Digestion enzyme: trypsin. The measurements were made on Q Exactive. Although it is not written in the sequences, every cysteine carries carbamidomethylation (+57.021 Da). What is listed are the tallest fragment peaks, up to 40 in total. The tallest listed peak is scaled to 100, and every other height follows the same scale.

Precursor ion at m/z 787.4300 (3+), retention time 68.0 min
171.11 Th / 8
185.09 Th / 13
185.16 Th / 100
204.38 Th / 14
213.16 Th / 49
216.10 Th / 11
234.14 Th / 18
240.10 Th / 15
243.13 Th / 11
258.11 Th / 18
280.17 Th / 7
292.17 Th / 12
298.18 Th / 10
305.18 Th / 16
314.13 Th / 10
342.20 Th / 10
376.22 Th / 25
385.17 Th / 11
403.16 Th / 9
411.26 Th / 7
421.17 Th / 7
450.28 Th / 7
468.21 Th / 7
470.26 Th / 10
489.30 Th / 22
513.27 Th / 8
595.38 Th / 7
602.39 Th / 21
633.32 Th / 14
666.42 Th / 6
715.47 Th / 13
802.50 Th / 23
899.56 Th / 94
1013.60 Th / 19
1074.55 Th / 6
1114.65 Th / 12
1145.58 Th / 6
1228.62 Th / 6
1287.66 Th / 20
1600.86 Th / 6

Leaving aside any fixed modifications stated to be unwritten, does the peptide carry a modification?
No, none to report.

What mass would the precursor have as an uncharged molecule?
Neutral mass = 3 × (m/z − 1.00728) = 2359.268 Da.

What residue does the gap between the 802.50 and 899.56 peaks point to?
That is a gap of 97.06, so it matches proline (P) (residue mass 97.05).

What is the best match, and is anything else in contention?
VIEQYKPTDATTNPSLLLAASK, probability 0.99

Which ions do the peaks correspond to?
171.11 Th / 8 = none
185.09 Th / 13 = internal PS
185.16 Th / 100 = a2
204.38 Th / 14 = none
213.16 Th / 49 = b2
216.10 Th / 11 = internal TN
234.14 Th / 18 = y2
240.10 Th / 15 = internal EQ-H2O
243.13 Th / 11 = internal IE
258.11 Th / 18 = internal EQ
280.17 Th / 7 = internal PSL-H2O
292.17 Th / 12 = internal YK
298.18 Th / 10 = internal PSL
305.18 Th / 16 = y3
314.13 Th / 10 = internal PTD
342.20 Th / 10 = b3
376.22 Th / 25 = y4
385.17 Th / 11 = internal PTDA
403.16 Th / 9 = internal EQY-H2O
411.26 Th / 7 = internal PSLL
421.17 Th / 7 = internal EQY
450.28 Th / 7 = y9²⁺
468.21 Th / 7 = none
470.26 Th / 10 = b4
489.30 Th / 22 = y5
513.27 Th / 8 = none
595.38 Th / 7 = internal PSLLLA
602.39 Th / 21 = y6
633.32 Th / 14 = b5
666.42 Th / 6 = none
715.47 Th / 13 = y7
802.50 Th / 23 = y8
899.56 Th / 94 = y9
1013.60 Th / 19 = y10
1074.55 Th / 6 = b9
1114.65 Th / 12 = y11
1145.58 Th / 6 = b10
1228.62 Th / 6 = b11-H2O
1287.66 Th / 20 = none
1600.86 Th / 6 = none

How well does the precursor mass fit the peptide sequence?
Error in ppm: +2.0 (calculated m/z 787.4284).

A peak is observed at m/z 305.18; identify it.
Identity of m/z 305.18: y3 - the last 3 residues (ASK), charge 1+.